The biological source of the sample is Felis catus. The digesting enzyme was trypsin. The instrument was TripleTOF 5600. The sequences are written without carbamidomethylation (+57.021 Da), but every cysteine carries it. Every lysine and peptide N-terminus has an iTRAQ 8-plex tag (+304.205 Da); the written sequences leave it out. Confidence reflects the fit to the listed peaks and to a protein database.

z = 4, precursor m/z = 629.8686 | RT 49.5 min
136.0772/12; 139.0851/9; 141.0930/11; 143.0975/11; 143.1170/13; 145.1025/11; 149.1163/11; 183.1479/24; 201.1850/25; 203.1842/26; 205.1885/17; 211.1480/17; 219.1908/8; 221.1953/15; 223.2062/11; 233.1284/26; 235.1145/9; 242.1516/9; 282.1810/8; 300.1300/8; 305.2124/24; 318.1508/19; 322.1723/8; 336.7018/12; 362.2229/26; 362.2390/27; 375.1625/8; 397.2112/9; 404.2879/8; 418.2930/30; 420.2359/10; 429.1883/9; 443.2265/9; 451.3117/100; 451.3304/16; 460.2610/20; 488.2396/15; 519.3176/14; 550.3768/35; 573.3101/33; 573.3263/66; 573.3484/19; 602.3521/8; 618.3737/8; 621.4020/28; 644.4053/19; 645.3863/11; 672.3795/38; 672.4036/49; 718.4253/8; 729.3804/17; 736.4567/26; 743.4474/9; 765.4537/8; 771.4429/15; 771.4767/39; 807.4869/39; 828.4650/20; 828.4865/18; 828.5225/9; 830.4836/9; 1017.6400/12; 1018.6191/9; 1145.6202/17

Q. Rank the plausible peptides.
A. GPNVVGPYGLLQPIADAVK, probability 99%

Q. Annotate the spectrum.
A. immonium Y at 136.0772 | internal-PIA at 282.1810 | whole tag at 305.2124 | b1 at 362.2390 | internal-PIAD at 397.2112 | y1 at 451.3117 | y2 at 550.3768 | b3 at 573.3263 | y8++ at 573.3484 | a4 at 644.4053 | b4 at 672.4036 | y4 at 736.4567 | b5 at 771.4767 | y5 at 807.4869 | b6 at 828.4865 | y7 at 1017.6400 | b9 at 1145.6202

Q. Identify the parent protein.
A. NADH-ubiquinone oxidoreductase chain 1 (MT-ND1, P48900), residues 36 to 54 (other genes whose proteins hold it: 1).

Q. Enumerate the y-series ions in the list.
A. y1, y2, y4, y5, y7 and y8.